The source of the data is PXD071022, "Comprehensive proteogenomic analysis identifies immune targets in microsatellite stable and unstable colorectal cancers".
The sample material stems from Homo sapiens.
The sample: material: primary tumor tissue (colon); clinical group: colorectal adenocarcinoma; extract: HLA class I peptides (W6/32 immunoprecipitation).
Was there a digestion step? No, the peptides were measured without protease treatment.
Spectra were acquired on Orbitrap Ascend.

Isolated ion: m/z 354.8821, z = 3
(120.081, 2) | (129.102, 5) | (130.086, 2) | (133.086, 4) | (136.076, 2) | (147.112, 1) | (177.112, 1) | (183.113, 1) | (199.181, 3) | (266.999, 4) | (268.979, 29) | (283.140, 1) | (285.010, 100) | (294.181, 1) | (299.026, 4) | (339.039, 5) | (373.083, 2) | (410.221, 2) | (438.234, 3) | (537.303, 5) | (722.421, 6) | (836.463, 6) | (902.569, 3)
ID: LLNGKVGSFK, 99%
Modified residues: none
Calculated monoisotopic mass: 1061.6233 Da
Precursor mass error: +1.1 ppm
Share of listed intensity explained: 19%
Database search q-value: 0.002
Organism: Homo sapiens
Stretches of unproven order: G4-K5, G7-S8
Assigned peaks:
- y7, 722.421
- y8, 836.463
- y5, 537.303
- y1-18, 129.102
- y4, 438.234
- a2, 199.181
- y1-17, 130.086
- F immonium, 120.081
- y8-17(2+), 410.221
- y1, 147.112
- y2, 294.181